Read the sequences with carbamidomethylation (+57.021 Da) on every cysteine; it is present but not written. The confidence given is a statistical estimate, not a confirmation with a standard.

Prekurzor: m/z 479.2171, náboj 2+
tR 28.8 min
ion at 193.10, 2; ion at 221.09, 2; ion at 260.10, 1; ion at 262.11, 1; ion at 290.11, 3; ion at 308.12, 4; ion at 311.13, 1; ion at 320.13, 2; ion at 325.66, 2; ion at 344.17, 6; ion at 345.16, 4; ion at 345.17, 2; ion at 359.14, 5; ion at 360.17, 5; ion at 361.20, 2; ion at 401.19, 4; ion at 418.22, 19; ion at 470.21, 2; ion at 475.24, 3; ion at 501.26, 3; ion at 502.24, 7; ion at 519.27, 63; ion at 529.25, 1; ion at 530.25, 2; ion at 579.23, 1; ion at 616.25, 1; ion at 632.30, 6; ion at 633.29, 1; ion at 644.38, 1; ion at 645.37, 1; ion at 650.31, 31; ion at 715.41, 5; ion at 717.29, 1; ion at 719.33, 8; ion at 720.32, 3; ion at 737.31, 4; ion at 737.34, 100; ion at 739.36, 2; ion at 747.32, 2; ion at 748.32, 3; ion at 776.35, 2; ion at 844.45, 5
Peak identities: 737.34 is y6+; 519.27 is y4+; 650.31 is y5+; 418.22 is y3+; 719.33 is y6-H2O+; 502.24 is y4-NH3+; 632.30 is y5-H2O+; 344.17 is y2-NH3+; 360.17 is y6-H2O++; 345.16 is internal-TGW; 401.19 is y3-NH3+; 308.12 is b3+; 501.26 is y4-H2O+; 720.32 is y6-NH3+; 290.11 is b3-H2O+; 361.20 is y2+; 470.21 is precursor-H2O++; 320.13 is internal-SMT; 325.66 is y5++; 193.10 is a2+; 221.09 is b2+
Top hit: GYSMTGWR
Posterior probability: 99%
PTMs: none; Molecular formula: C42H60N12O12S; Theoretical neutral mass: 956.4174 Da; Precursor mass error: +2.3 ppm; Explained intensity: 86%; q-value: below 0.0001; Protein's organism: Caulobacter vibrioides

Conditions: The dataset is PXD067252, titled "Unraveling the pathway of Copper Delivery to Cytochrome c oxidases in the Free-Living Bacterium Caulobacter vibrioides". Origin (species): Caulobacter vibrioides NA1000. Conditions of this sample: strain: NA1000; material: whole cells. Proteins were digested with trypsin. Instrument for these spectra: timsTOF Pro.